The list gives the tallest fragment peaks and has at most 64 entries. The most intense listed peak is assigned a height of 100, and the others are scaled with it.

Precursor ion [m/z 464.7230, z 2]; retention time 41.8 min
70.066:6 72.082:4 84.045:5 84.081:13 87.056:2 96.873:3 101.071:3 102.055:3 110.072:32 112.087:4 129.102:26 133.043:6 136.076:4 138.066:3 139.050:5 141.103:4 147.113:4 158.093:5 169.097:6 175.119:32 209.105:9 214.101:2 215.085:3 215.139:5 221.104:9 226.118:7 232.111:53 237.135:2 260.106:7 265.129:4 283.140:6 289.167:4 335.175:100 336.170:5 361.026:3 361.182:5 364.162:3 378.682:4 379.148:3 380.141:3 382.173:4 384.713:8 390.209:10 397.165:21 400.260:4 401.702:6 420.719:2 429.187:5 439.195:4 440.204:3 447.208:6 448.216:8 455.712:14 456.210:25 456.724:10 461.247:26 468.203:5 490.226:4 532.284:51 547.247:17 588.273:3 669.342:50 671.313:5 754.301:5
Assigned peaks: 175.119 = y1; 390.209 = y3; 461.247 = y4; 532.284 = y5; 669.342 = y6; 335.175 = y6^2+; 384.713 = y7^2+; 260.106 = b2; 397.165 = b3; 468.203 = b4; 158.093 = y1-17; 133.043 = a1; 232.111 = a2; 440.204 = a4; 456.210 = p-17^2+; 209.105 = internal-HA; 237.135 = internal-VH; 72.082 = imm. V; 84.045 = imm. Q-17; 101.071 = imm. Q; 110.072 = imm. H; 112.087 = imm. R-17
Best match: C[Carbamidomethyl]VHAASQR (good)
Theoretical neutral mass: 927.4345 Da; Share of listed intensity explained: 66%; Bonds covered: 6 of 7; Neutral mass: 927.431 Da; Residues the ladder does not order: S6-Q7

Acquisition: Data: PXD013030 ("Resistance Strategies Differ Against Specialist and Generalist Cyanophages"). enzyme=trypsin. Instrument: Q Exactive; fragmentation: HCD.